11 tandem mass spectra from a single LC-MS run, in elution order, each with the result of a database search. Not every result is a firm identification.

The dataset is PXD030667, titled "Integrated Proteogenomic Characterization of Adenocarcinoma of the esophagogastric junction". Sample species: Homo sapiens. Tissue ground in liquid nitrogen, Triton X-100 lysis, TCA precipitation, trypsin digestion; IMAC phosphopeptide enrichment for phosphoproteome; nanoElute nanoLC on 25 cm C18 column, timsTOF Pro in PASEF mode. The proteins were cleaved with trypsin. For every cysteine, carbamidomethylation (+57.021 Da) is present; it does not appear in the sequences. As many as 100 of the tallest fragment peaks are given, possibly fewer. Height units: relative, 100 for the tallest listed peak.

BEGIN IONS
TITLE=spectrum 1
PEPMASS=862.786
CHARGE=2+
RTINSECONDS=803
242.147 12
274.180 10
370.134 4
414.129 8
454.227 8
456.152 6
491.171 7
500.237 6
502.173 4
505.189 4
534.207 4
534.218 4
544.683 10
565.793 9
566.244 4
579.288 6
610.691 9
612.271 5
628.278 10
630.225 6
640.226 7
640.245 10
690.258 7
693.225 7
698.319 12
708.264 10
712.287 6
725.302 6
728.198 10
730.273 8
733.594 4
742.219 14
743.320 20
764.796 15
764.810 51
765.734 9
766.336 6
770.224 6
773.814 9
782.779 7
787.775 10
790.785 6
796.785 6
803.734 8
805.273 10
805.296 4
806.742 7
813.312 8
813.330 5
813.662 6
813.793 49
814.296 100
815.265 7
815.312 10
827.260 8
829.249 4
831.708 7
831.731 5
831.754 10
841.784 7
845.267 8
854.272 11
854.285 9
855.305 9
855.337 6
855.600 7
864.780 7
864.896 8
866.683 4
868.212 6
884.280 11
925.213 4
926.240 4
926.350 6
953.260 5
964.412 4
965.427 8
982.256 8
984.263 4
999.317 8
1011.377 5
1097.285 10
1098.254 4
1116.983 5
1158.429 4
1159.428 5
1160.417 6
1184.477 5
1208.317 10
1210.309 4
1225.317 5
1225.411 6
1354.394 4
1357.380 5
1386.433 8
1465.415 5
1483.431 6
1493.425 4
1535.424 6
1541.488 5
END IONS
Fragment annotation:
y4: 534.218
y6: 868.212
y8: 982.256
y9: 1097.285
y11: 1354.394
y12: 1483.431
y12 2+: 742.219
b2: 242.147
b4: 500.237
b6: 743.320
y7-H3PO4: 827.260
y7-H3PO4 2+: 414.129
y8-H3PO4: 884.280
y9-H3PO4: 999.317
y10-NH3: 1208.317
y12-H2O: 1465.415
y12-H3PO4 2+: 693.225
prec-H3PO4 2+: 813.793
prec-NH3 2+: 854.272
Matches:
1) LQEEQDGGS(ph)S(ph)DEDR: confident
Modifications: phosphorylation on S9 and phosphorylation on S10 | Calculated monoisotopic mass: 1723.5611 Da | Backbone bonds with an ion: 7 of 13 | Observed mass: 1723.557 Da

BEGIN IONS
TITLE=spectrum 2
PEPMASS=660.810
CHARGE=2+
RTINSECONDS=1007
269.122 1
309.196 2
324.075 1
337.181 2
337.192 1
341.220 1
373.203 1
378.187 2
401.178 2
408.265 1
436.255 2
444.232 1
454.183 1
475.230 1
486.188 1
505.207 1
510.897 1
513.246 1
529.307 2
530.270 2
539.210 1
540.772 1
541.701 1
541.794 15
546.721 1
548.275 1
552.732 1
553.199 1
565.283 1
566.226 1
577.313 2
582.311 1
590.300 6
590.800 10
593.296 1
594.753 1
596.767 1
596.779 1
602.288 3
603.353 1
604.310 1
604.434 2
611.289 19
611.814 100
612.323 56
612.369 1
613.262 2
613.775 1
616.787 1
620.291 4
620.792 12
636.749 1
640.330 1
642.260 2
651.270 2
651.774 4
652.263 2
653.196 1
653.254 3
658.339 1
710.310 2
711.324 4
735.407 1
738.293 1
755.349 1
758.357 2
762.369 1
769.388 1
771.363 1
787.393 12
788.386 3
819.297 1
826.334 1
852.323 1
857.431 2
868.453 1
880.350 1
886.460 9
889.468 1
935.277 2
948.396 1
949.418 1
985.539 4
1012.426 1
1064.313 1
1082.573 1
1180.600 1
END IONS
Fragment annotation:
y3: 373.203
y4: 529.307
y5: 658.339
y6: 787.393
y7: 886.460
y8: 985.539
y9: 1082.573
y9 2+: 541.794
y5-H2O: 640.330
y6-H2O: 769.388
y7-H2O: 868.453
y10-NH3 2+: 616.787
b4-H3PO4: 337.192
b5-H3PO4: 436.255
prec-H3PO4 2+: 611.814
Matches:
1) AS(ph)PVVEERPEK: confident
Modifications: phosphorylation on S2 | Calculated monoisotopic mass: 1319.6122 Da | Backbone bonds with an ion: 7 of 10 | Observed mass: 1319.605 Da

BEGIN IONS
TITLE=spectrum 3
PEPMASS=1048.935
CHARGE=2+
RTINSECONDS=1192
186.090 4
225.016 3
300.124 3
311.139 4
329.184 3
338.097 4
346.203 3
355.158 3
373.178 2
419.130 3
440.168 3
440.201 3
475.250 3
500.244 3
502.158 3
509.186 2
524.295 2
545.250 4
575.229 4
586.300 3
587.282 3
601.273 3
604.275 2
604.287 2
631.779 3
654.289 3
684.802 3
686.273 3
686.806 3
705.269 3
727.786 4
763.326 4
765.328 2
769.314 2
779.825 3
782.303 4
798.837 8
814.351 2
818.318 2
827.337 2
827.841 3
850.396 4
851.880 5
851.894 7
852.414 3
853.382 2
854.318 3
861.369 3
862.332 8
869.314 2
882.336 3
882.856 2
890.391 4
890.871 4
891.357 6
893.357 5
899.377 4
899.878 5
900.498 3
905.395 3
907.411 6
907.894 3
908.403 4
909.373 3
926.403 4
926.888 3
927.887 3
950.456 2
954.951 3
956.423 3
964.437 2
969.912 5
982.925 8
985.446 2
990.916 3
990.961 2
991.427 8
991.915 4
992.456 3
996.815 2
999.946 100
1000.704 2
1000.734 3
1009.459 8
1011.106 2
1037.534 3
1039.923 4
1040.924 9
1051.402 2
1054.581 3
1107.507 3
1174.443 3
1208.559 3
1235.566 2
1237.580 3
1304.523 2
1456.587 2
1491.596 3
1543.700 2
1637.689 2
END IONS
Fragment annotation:
y3: 346.203
y4: 475.250
y5: 604.287
y7: 893.357
y14 2+: 899.377
b2: 186.090
b6: 654.289
y3-NH3: 329.184
y14-H3PO4 2+: 850.396
y14-NH3 2+: 890.871
y16-H3PO4 2+: 964.437
b8-NH3: 907.411
b11-H3PO4: 1235.566
b14-H3PO4 2+: 827.337
b16-H3PO4 2+: 926.888
prec-H3PO4 2+: 999.946
prec-H2O 2+: 1039.923
int PEQ: 355.158
b14-H3PO4 2+ iso1: 827.841
y14 2+ iso1: 899.878
Matches:
1) ANNPEQNRLS(ph)ECEEQAK: confident
Modifications: phosphorylation on S10 | Calculated monoisotopic mass: 2095.8630 Da | Backbone bonds with an ion: 7 of 16 | Observed mass: 2095.855 Da

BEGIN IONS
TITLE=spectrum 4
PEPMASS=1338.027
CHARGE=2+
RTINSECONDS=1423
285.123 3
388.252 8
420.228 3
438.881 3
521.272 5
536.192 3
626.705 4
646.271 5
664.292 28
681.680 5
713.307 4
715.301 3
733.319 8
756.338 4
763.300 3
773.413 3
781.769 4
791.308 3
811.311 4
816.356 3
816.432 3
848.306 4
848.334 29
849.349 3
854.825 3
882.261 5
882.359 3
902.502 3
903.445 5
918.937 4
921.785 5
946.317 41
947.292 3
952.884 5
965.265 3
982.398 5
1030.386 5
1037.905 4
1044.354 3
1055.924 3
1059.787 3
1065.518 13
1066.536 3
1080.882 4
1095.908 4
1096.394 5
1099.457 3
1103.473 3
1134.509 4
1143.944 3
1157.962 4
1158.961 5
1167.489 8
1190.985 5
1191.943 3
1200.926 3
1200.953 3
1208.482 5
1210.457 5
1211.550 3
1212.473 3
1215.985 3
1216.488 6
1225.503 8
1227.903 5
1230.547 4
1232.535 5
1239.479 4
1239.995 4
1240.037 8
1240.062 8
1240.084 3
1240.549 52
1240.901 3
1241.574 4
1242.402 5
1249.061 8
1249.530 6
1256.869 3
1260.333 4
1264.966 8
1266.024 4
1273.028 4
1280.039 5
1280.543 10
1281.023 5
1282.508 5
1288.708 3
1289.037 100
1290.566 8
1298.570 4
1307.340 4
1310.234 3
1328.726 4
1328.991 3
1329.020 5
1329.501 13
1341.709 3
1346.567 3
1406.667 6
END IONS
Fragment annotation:
y3: 388.252
y6: 773.413
y8: 1065.518
b3: 420.228
b5: 664.292
b7: 946.317
b18 2+: 1200.953
b19 2+: 1264.966
b5-H2O: 646.271
b6-H3PO4: 733.319
b7-H3PO4: 848.334
b10-H3PO4: 1230.547
b18-H2O 2+: 1191.943
b19-H3PO4 2+: 1215.985
prec-H3PO4 2+: 1289.037
prec-H2O 2+: 1329.020
prec-NH3 2+: 1329.501
b19-H3PO4 2+ iso1: 1216.488
Matches:
1) KYQEDS(ph)DPERS(ph)DYEEQQLQK: confident
Modifications: phosphorylation on S6 and phosphorylation on S11 | Calculated monoisotopic mass: 2674.0473 Da | Backbone bonds with an ion: 8 of 19 | Observed mass: 2674.039 Da

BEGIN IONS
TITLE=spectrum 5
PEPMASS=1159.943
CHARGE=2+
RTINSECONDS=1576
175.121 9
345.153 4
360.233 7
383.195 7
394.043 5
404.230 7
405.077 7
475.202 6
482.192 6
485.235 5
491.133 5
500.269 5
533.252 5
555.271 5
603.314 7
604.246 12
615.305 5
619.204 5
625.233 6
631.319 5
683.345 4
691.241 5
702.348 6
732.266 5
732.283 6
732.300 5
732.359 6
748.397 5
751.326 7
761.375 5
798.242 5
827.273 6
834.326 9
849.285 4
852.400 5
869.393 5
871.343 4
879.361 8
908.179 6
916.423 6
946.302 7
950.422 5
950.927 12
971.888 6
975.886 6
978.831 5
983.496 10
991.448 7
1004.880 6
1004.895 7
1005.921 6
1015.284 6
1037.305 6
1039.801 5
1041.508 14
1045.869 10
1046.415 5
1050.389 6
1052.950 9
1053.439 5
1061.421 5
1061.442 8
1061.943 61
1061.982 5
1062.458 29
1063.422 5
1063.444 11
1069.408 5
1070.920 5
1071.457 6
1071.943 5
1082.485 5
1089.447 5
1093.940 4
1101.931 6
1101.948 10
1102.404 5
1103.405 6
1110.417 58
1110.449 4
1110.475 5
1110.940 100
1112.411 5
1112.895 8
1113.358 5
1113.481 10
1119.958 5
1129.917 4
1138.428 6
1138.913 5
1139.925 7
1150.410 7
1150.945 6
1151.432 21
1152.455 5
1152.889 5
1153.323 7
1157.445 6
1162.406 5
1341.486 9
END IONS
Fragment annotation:
y1: 175.121
y5: 615.305
y6: 702.348
y9: 983.496
b5: 625.233
y8-NH3: 869.393
prec-H3PO4 2+: 1110.940
prec-H2O 2+: 1150.945
prec-NH3 2+: 1151.432
Matches:
1) T(ph)EARSS(ph)DEENGPPSSPDLDR: doubtful
2) TEARS(ph)S(ph)DEENGPPSSPDLDR: doubtful
3) T(ph)EARSSDEENGPPS(ph)SPDLDR: doubtful
4) T(ph)EARS(ph)SDEENGPPSSPDLDR: doubtful
Too few site-determining ions to place the modification firmly.
Observed mass: 2317.871 Da

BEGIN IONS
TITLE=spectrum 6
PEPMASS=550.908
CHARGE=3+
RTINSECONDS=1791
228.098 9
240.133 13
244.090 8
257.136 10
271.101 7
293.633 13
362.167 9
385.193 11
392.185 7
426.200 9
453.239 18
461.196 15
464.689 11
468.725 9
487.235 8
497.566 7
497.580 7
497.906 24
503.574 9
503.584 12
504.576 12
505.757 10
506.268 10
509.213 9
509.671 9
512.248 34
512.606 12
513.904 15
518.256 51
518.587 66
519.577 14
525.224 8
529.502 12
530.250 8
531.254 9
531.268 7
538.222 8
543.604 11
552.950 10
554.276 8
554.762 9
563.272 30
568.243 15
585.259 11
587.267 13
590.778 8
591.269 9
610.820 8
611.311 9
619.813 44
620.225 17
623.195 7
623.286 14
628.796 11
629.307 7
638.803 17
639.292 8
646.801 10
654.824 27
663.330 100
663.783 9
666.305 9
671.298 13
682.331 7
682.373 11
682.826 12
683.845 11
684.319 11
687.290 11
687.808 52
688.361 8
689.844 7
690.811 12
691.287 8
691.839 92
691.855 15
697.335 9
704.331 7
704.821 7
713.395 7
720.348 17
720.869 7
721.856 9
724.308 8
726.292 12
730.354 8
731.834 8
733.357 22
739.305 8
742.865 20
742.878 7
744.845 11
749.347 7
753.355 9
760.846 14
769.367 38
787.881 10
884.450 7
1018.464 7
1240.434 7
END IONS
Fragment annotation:
y5: 682.331
y6: 769.367
y6 2+: 385.193
y8 2+: 505.757
y9 2+: 563.272
y10 2+: 619.813
y11 2+: 663.330
y12 2+: 691.839
y9-NH3 2+: 554.762
y11-NH3 2+: 654.824
y12-H2O 2+: 682.826
y13-H2O 2+: 733.357
b3-H3PO4: 228.098
b6-H2O: 623.195
b7-H3PO4: 671.298
b12-H3PO4 2+: 646.801
prec-H3PO4 3+: 518.256
prec-H3PO4 3+ iso1: 518.587
Matches:
1) S(ph)TGSIDQLSHFHNK: tentative
2) ST(ph)GSIDQLSHFHNK: tentative
Too few site-determining ions to place the modification firmly.
Observed mass: 1649.702 Da

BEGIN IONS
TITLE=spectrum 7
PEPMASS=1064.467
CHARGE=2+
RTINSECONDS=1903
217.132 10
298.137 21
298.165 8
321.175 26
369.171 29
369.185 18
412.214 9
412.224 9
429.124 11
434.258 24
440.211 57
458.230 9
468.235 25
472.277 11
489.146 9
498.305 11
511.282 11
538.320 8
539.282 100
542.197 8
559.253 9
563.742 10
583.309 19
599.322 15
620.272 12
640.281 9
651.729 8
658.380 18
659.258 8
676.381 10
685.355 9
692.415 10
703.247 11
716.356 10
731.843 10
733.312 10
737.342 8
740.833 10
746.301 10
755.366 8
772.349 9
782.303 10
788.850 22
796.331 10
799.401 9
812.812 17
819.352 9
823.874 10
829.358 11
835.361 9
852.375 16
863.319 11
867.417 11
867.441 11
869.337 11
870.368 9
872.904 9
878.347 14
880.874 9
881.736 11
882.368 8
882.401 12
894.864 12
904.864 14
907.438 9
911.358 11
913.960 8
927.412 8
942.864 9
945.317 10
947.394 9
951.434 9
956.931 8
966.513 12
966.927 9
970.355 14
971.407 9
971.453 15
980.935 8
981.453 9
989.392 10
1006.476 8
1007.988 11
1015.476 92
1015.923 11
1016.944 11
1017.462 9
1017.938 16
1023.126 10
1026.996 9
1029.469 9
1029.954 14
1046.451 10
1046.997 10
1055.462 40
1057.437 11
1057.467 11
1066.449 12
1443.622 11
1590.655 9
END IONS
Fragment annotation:
y3: 321.175
y4: 434.258
y6: 676.381
b3: 298.137
b4: 369.171
b5: 440.211
b6: 539.282
b8: 755.366
b9: 870.368
b10: 927.412
y6-H2O: 658.380
y18-H2O 2+: 971.407
b8-H2O: 737.342
b9-H2O: 852.375
b13-H3PO4 2+: 620.272
b15-H2O 2+: 782.303
a5: 412.214
a6: 511.282
prec-H3PO4 2+: 1015.476
prec-H2O 2+: 1055.462
Matches:
1) APEAAVSEDGKS(ph)DDELLSSK: fairly confident
2) APEAAVS(ph)EDGKSDDELLSSK: doubtful
Too few site-determining ions to place the modification firmly.
Modifications: phosphorylation on S12 | Calculated monoisotopic mass: 2126.9257 Da | Backbone bonds with an ion: 10 of 19 | Observed mass: 2126.919 Da

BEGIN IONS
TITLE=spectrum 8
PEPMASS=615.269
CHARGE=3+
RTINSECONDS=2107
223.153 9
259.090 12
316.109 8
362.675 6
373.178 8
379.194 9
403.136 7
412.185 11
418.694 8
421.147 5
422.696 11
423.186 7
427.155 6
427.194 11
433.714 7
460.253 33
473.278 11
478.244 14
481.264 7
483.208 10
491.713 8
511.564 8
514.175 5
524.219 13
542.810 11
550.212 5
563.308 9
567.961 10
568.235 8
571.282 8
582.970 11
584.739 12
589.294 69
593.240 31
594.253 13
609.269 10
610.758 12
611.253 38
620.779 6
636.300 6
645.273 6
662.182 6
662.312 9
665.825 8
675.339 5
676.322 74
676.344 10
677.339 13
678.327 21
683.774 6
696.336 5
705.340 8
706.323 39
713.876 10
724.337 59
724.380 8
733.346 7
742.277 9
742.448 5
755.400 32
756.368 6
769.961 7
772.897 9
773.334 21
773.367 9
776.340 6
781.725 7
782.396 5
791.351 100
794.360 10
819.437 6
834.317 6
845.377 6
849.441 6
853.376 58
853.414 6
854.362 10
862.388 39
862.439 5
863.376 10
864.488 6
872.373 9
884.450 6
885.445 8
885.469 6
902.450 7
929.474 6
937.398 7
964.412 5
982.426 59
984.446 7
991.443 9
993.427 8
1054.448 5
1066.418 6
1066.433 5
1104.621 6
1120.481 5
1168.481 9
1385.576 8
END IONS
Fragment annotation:
y4: 460.253
y5: 589.294
y6: 676.322
y7: 791.351
y8: 862.388
y9: 991.443
y10: 1120.481
b4: 524.219
b5: 611.253
b6: 724.337
b6 2+: 362.675
b7: 853.376
b7 2+: 427.194
b8: 982.426
b8 2+: 491.713
b10: 1168.481
b10 2+: 584.739
y5-H2O: 571.282
y7-H2O: 773.334
y8-NH3: 845.377
y8-H2O 2+: 422.696
y8-NH3 2+: 423.186
b5-H2O: 593.240
b6-H2O: 706.323
b7-H3PO4: 755.400
b8-H3PO4: 884.450
b8-H2O: 964.412
b8-NH3 2+: 483.208
b9-H3PO4 2+: 478.244
b12-H2O 2+: 683.774
prec-H2O 3+: 609.269
int EE: 259.090
Matches:
1) RS(ph)SLSLEEADSEVEGR: tentative
2) RSS(ph)LSLEEADSEVEGR: tentative
Too few site-determining ions to place the modification firmly.
Observed mass: 1842.785 Da

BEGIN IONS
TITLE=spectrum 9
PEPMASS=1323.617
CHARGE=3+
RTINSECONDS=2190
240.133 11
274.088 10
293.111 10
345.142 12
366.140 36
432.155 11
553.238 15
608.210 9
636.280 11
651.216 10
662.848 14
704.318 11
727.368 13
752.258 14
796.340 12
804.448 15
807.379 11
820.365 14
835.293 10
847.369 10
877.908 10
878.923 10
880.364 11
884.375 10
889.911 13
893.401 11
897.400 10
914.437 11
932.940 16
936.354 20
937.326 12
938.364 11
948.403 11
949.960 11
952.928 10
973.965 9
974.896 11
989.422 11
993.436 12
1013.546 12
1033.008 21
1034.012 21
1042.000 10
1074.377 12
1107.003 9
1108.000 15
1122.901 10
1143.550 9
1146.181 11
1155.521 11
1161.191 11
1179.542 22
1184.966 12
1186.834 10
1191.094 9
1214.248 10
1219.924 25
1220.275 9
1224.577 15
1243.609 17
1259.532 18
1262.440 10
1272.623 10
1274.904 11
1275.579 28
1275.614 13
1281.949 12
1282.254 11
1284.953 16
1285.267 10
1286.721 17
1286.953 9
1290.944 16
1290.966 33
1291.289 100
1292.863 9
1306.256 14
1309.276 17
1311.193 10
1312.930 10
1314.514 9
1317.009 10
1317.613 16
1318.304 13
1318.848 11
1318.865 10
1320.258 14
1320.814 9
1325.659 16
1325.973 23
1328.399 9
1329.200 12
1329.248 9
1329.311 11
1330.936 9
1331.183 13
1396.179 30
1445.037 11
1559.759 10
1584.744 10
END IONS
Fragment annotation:
y7: 804.448
y16 2+: 877.908
y20 2+: 1033.008
y35 3+: 1219.924
b6: 651.216
b7: 752.258
b15 2+: 796.340
b18 2+: 952.928
b22 2+: 1108.000
b6-H3PO4: 553.238
b8-H2O: 835.293
b9-H2O: 936.354
b9-NH3: 937.326
b12-NH3: 1259.532
b17-NH3 2+: 880.364
prec-H3PO4 3+: 1290.966
prec-H2O 3+: 1317.613
Matches:
1) GSS(ph)PQNTTTPKPSVEGQQPAAAAACEPVDHAQSESILK: tentative
2) GS(ph)SPQNTTTPKPSVEGQQPAAAAACEPVDHAQSESILK: doubtful
Too few site-determining ions to place the modification firmly.
Observed mass: 3967.829 Da

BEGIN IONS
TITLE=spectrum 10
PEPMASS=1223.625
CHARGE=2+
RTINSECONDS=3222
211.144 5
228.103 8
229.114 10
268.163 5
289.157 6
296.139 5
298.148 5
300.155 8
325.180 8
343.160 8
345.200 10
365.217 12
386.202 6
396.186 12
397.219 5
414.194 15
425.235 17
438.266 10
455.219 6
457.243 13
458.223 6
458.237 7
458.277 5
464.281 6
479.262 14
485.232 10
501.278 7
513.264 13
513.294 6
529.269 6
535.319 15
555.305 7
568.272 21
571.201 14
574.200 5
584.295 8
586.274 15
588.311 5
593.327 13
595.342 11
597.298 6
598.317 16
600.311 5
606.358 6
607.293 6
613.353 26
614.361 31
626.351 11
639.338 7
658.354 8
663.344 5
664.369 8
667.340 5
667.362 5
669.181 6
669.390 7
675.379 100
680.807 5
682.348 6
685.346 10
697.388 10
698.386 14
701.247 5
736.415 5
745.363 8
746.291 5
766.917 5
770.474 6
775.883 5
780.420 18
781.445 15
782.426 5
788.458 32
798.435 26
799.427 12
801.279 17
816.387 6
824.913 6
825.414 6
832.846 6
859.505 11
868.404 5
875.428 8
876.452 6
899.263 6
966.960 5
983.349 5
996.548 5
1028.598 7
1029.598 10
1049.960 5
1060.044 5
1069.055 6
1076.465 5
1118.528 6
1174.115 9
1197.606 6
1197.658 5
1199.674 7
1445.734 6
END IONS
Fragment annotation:
y4: 479.262
y6: 675.379
y7: 788.458
y8: 859.505
y15 2+: 824.913
y16 2+: 875.428
b6: 555.305
b7: 626.351
b8: 697.388
b9: 798.435
y6-NH3: 658.354
y12-H3PO4: 1197.658
y15-NH3 2+: 816.387
b9-H2O: 780.420
a8: 669.390
int PSSA: 343.160
int PVFN: 458.237
int PSSAAA: 485.232
y15 2+ iso1: 825.414
Matches:
1) VLPSSAAATPQQTS(ph)PAALPVFNAK: leaning
2) VLPSSAAATPQQT(ph)SPAALPVFNAK: doubtful
Too few site-determining ions to place the modification firmly.
Observed mass: 2445.235 Da

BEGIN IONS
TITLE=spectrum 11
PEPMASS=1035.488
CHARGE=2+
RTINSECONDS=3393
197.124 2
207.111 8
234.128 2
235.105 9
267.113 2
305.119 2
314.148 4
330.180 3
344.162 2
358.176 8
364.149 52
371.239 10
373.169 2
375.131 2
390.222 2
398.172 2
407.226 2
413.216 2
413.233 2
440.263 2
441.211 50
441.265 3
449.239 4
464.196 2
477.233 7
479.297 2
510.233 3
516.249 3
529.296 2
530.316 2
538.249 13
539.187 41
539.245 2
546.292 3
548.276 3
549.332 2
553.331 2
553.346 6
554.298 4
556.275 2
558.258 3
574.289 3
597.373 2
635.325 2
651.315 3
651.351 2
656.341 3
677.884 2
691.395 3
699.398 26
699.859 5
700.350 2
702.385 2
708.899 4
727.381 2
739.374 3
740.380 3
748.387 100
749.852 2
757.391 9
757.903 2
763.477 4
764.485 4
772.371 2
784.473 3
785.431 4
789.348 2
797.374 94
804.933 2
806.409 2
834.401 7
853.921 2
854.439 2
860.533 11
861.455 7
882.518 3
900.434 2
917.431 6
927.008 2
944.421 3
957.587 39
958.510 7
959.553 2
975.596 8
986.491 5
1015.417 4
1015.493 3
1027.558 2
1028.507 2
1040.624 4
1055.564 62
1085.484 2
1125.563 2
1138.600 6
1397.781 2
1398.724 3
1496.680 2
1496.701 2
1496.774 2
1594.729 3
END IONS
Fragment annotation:
y3: 371.239
y5: 651.315
y7: 861.455
y8: 958.510
y9: 1055.564
y12: 1496.701
y13 2+: 797.374
y14 2+: 853.921
b2: 235.105
b3: 364.149
b4: 477.233
b5: 574.289
b7: 834.401
b8: 1015.417
y4-H3PO4: 440.263
y5-H3PO4: 553.346
y7-H3PO4: 763.477
y8-H3PO4: 860.533
y9-H3PO4: 957.587
y9-H3PO4 2+: 479.297
y10-H3PO4: 1138.600
y12-H3PO4: 1398.724
y12-H3PO4 2+: 699.859
y13-H3PO4 2+: 748.387
y14-H3PO4 2+: 804.933
b5-H2O: 556.275
b8-H3PO4: 917.431
a2: 207.111
a4: 449.239
a5: 546.292
a7: 806.409
prec-H3PO4 2+: 986.491
int PPY: 358.176
int PPYT(ph): 539.187
Matches:
1) SFELPPYT(ph)PPPILS(ph)PVR: confident
Modifications: phosphorylation on T8 and phosphorylation on S14 | Calculated monoisotopic mass: 2068.9676 Da | Backbone bonds with an ion: 10 of 16 | Observed mass: 2068.961 Da